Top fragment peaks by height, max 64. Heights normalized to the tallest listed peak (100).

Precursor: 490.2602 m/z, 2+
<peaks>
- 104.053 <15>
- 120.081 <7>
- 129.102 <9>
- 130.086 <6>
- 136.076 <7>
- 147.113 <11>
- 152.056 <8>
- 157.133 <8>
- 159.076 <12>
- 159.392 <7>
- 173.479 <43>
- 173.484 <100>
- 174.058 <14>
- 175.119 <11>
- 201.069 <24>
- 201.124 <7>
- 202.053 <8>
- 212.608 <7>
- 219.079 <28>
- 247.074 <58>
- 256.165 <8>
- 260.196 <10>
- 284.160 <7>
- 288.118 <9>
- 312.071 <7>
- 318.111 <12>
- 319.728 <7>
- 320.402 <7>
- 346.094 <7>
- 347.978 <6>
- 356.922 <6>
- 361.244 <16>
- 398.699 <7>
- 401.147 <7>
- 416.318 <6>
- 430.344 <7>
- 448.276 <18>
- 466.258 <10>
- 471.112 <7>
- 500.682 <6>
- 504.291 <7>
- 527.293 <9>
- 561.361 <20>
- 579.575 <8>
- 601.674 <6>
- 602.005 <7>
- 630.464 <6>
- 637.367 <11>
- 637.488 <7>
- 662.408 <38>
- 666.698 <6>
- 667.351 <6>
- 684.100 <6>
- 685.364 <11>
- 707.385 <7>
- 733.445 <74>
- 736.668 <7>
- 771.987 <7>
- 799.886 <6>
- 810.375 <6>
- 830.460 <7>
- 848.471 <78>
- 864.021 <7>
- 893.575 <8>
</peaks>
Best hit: MDATLSTLK
Probability: 0.99
Alternatives: n/a
Modifications: none
Chemical formula: C41H74N10O15S
Precursor error: +0.3 ppm
Intensity explained: 46%
Bond coverage: 8 of 8
Protein match: Dynein axonemal light chain 1 (LC1, Q9XHH2)
Measured neutral mass: 978.506 Da
Marked peaks:
<peaks>
- 104.053 <15> immonium M
- 120.081 <7> n/a
- 129.102 <9> y1-18
- 130.086 <6> y1-17
- 136.076 <7> n/a
- 147.113 <11> y1
- 152.056 <8> n/a
- 157.133 <8> n/a
- 159.076 <12> n/a
- 159.392 <7> n/a
- 173.479 <43> n/a
- 173.484 <100> n/a
- 174.058 <14> n/a
- 175.119 <11> n/a
- 201.069 <24> n/a
- 201.124 <7> internal LS
- 202.053 <8> n/a
- 212.608 <7> n/a
- 219.079 <28> a2
- 247.074 <58> b2
- 256.165 <8> n/a
- 260.196 <10> y2
- 284.160 <7> n/a
- 288.118 <9> internal DAT
- 312.071 <7> n/a
- 318.111 <12> b3
- 319.728 <7> n/a
- 320.402 <7> n/a
- 346.094 <7> n/a
- 347.978 <6> n/a
- 356.922 <6> n/a
- 361.244 <16> y3
- 398.699 <7> n/a
- 401.147 <7> b4-18
- 416.318 <6> n/a
- 430.344 <7> n/a
- 448.276 <18> y4
- 466.258 <10> n/a
- 471.112 <7> n/a
- 500.682 <6> n/a
- 504.291 <7> n/a
- 527.293 <9> n/a
- 561.361 <20> y5
- 579.575 <8> n/a
- 601.674 <6> n/a
- 602.005 <7> n/a
- 630.464 <6> n/a
- 637.367 <11> n/a
- 637.488 <7> n/a
- 662.408 <38> y6
- 666.698 <6> n/a
- 667.351 <6> n/a
- 684.100 <6> n/a
- 685.364 <11> n/a
- 707.385 <7> n/a
- 733.445 <74> y7
- 736.668 <7> n/a
- 771.987 <7> n/a
- 799.886 <6> n/a
- 810.375 <6> n/a
- 830.460 <7> y8-18
- 848.471 <78> y8
- 864.021 <7> n/a
- 893.575 <8> n/a
</peaks>

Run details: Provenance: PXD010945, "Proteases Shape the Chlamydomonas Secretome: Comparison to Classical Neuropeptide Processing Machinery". The sample derives from Chlamydomonas reinhardtii. Experimental condition: material: soluble secretome of mating gametes; extract: SDS-PAGE gel slice, tryptic digest. Digestion of the proteins employed trypsin. Instrument = Orbitrap Fusion; fragmentation = HCD.